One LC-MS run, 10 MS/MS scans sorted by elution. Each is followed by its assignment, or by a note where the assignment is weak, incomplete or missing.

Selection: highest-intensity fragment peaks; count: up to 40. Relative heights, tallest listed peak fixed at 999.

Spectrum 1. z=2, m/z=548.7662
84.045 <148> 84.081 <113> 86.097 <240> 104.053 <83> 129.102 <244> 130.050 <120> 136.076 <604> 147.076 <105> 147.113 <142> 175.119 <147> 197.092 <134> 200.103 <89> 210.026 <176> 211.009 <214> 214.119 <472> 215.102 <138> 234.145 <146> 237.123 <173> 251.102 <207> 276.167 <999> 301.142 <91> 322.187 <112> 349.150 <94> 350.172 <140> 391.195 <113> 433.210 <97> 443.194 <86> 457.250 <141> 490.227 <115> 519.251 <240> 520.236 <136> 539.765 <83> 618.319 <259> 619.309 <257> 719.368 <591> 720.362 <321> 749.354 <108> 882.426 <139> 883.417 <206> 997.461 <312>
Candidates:
1. VNYTVEN[Deamidated]TR: very high, 99%
Peak annotations:
y1	175.119
y2	276.167
y3	391.195
y4	520.236
y5	619.309
y7	883.417
y8	997.461
b2	214.119
y7-H2O 2+	433.210
y8-H2O 2+	490.227
b2-NH3	197.092
precursor-H2O 2+	539.765
imm E-H2O	84.045
imm Y	136.076

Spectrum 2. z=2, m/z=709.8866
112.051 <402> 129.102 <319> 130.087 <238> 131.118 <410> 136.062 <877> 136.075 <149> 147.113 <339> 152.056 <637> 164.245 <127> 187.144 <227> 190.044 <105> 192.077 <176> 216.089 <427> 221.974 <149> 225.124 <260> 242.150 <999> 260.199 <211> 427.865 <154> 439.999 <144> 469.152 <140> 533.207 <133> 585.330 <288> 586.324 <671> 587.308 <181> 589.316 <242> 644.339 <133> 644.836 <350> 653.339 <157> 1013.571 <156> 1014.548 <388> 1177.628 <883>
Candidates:
1. IQYGGSVKPNN[Deamidated]IK: low, 50%
2. IQYGGSVKPN[Deamidated]NIK: low, 45%
Peak annotations (first sequence):
y1	147.113
y2	260.199
y5	586.324
y10	1014.548
y11	1177.628
y11 2+	589.316
y12 2+	653.339
b2	242.150
y1-H2O	129.102
y1-NH3	130.087
y12-H2O 2+	644.339
y12-NH3 2+	644.836
b2-NH3	225.124
imm Y	136.075

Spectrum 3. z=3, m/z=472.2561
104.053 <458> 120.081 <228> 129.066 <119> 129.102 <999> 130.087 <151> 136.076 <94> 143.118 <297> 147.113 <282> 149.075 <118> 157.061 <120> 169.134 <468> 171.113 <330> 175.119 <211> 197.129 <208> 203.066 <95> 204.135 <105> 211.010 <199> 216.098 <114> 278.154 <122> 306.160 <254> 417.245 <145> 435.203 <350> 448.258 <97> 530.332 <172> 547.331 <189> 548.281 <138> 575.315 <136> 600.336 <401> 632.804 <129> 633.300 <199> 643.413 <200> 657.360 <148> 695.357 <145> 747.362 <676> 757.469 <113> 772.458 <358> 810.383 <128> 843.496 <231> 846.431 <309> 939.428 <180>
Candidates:
1. TNPERLIEN[Deamidated]SIK: moderate, 65%
Peak annotations:
y1	147.113
y10 2+	600.336
y11 2+	657.360
b2	216.098
y1-H2O	129.102
y1-NH3	130.087

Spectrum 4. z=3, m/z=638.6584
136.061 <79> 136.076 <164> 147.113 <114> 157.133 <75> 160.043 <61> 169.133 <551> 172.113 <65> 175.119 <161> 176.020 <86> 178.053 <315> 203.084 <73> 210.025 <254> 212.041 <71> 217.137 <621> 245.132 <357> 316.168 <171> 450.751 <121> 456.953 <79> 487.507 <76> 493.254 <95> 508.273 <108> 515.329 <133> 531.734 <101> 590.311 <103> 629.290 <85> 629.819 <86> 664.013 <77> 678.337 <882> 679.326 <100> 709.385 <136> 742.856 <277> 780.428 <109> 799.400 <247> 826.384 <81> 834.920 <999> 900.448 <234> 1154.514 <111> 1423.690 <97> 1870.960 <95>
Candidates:
1. IMALEPQDDNRDGVAIR selected as M+1: very high, 99%
Peak annotations:
y1	175.119
y5	515.329
y8 2+	450.751
y9 2+	508.273
y11 2+	629.819
y12 2+	678.337
y13 2+	742.856
y14 2+	799.400
y15 2+	834.920
y16 2+	900.448
b2	245.132
b3	316.168
a2	217.137
internal MA	203.084

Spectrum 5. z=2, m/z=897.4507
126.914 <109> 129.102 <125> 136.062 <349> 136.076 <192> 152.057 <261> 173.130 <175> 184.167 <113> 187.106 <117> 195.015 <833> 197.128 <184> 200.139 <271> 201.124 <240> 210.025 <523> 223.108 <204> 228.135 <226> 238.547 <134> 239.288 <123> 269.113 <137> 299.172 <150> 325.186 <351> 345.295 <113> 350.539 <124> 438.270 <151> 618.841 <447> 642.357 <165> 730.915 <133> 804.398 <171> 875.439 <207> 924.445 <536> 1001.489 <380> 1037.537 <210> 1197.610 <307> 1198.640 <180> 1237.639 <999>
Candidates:
1. KNTQGIETEPVQLSYS: high, 90%
Peak annotations:
y2	269.113
b6	642.357
b9	1001.489
b11	1197.610
imm Y	136.076

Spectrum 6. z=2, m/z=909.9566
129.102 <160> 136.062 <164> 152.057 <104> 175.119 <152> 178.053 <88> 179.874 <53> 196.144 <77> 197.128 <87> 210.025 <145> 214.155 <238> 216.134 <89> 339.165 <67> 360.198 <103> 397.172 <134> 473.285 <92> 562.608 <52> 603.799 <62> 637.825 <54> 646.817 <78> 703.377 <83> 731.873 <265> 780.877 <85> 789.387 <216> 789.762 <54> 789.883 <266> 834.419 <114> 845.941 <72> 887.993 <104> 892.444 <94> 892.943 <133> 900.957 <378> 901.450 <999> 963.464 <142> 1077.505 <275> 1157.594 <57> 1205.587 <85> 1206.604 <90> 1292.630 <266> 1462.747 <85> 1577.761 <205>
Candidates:
1. QIN[Deamidated]GLSKNEMTELANR: high, 90%
Peak annotations:
y1	175.119
y3	360.198
y4	473.285
y6	703.377
y7	834.419
y8	963.464
y9	1077.505
y10	1205.587
y11	1292.630
y11 2+	646.817
y13	1462.747
y13 2+	731.873
y14	1577.761
y14 2+	789.387
y15 2+	845.941
y14-NH3 2+	780.877
b3-H2O	339.165
b4-NH3	397.172
a2	214.155
precursor-H2O 2+	900.957
precursor-NH3 2+	901.450
internal SK	216.134
y14 2+ M+1	789.883

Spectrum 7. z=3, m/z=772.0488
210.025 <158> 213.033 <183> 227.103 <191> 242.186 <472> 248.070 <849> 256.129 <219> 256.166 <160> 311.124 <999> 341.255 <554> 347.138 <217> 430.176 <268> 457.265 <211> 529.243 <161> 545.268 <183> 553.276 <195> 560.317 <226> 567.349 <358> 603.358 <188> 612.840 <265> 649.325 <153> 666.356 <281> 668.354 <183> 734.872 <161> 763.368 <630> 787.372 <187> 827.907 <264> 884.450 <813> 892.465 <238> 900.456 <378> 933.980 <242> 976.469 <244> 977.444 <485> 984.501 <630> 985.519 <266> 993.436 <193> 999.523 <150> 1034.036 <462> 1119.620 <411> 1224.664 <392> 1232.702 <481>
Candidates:
1. SC[Carbamidomethyl]VTVLEGDEPKVIQNPEGSR: very high, 99%
Peak annotations:
y5	545.268
y7	787.372
y8	900.456
y9	999.523
y11	1224.664
y11 2+	612.840
y13 2+	734.872
y15 2+	827.907
y16 2+	884.450
y18 2+	984.501
y19 2+	1034.036
b2	248.070
b3	347.138
b17 2+	933.980
y12-H2O 2+	668.354
b4-H2O	430.176
b5-H2O	529.243
internal EP	227.103
internal KVI	341.255

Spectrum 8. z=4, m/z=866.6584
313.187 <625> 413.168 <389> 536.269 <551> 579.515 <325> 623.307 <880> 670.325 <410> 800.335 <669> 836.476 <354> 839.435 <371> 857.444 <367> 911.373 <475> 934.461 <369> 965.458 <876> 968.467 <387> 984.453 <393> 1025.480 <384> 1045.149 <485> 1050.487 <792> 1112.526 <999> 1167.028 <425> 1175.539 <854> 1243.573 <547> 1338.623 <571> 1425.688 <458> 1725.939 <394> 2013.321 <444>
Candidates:
1. LAQPGEESSNVWNNAGTGHSALC[Carbamidomethyl]ELNYTKEGK selected as M+2: low, 60%
Peak annotations:
y7	839.435
y12	1425.688
y18 2+	968.467
y19 2+	1025.480
y21 2+	1175.539
y29 3+	1050.487
b3	313.187
b11	1112.526
y21-NH3 2+	1167.028
internal PGEE	413.168

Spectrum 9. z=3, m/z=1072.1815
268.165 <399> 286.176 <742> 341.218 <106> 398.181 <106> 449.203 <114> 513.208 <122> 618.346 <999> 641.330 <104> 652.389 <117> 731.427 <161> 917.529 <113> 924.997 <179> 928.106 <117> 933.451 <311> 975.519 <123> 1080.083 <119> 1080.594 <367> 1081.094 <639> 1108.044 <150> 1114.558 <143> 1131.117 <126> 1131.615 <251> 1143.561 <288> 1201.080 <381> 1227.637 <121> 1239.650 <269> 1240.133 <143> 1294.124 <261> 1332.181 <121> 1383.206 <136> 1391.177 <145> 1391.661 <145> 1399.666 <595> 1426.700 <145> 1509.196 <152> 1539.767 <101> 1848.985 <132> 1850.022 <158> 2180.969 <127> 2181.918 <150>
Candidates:
1. VVSMPNWN[Deamidated]AFEQQSEEYKESVIPSSVTK: high, 90%
Peak annotations:
y6	618.346
y7	731.427
y9	917.529
y19 2+	1108.044
y20 2+	1143.561
y21 2+	1201.080
y22 2+	1294.124
y24 2+	1399.666
b3	286.176
b3-H2O	268.165
internal PNW	398.181
internal PNWN[Deamidated]	513.208

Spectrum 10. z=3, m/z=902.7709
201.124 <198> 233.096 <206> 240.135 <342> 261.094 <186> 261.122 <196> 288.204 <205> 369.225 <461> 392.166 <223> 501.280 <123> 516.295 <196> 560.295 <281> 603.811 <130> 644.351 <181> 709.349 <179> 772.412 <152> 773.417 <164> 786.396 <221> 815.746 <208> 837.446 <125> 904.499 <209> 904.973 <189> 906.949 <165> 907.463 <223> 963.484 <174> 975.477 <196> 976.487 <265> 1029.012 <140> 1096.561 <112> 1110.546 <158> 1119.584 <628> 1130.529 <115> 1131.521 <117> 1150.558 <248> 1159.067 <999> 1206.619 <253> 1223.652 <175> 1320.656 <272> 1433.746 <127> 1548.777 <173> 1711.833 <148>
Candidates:
1. MEKPYMLTYDLNSPGQKYEELR selected as M+1: very high, 99%
Peak annotations:
y2	288.204
y5	709.349
y6	837.446
y9	1119.584
y9 2+	560.295
y10	1206.619
y10 2+	603.811
y11	1320.656
y12	1433.746
y13	1548.777
y14	1711.833
y15 2+	906.949
y16 2+	963.484
y17 2+	1029.012
y18 2+	1110.546
y19 2+	1159.067
y20 3+	815.746
b2	261.094
y19-NH3 2+	1150.558
a2	233.096
internal PY	261.122
internal PYM	392.166

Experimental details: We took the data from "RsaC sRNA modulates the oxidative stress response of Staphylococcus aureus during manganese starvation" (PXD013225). Taxonomy: Staphylococcus aureus. Cytoplasmic protein extracts from cells grown 6 h, trypsin digestion, label-free spectral count nanoLC-MS/MS (TripleTOF 5600 or Q Exactive), in triplicate. Conditions of this sample: material: cytoplasmic proteins; method: label-free nanoLC-MS/MS. The protease used was trypsin.